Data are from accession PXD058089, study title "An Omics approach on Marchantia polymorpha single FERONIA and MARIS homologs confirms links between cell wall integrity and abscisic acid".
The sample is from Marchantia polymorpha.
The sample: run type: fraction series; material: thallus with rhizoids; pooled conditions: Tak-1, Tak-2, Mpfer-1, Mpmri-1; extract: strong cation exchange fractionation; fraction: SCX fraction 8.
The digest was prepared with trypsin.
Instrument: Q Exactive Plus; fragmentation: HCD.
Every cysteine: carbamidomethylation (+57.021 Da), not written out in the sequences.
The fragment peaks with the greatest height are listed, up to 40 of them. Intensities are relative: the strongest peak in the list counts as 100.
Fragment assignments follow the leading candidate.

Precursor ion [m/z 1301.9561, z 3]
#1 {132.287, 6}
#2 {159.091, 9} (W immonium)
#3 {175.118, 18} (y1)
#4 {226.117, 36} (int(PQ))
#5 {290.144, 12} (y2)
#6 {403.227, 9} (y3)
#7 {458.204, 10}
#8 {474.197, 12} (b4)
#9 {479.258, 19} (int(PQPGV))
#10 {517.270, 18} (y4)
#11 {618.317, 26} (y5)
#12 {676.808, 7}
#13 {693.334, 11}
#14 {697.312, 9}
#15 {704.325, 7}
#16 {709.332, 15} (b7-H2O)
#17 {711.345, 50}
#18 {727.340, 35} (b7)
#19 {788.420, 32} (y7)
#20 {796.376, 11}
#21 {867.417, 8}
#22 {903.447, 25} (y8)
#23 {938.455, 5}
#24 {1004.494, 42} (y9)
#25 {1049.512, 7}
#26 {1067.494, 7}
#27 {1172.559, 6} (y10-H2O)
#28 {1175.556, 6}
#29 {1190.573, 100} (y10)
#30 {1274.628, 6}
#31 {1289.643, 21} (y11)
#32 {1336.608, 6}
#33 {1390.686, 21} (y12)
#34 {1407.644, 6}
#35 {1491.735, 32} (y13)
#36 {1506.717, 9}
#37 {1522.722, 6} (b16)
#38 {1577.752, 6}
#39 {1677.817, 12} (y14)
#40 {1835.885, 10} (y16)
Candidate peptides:
* M(ox)TPQPGVPAEEAGAAVAAESSTGTWTTVWTDGLTNLDR	0.90
Elemental formula: C167H259N45O61S
Precursor mass error: +5.0 ppm
Cleavages seen: 17 of 37
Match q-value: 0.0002
Source protein: Ribulose bisphosphate carboxylase large chain (rbcL, X2KVH6)
Taxon: Marchantia polymorpha
Neutral mass: 3902.846 Da
Stretches of unproven order: M1-Q4, P5-V7, P8-V16, A17-T22, G23-T24, G32-L33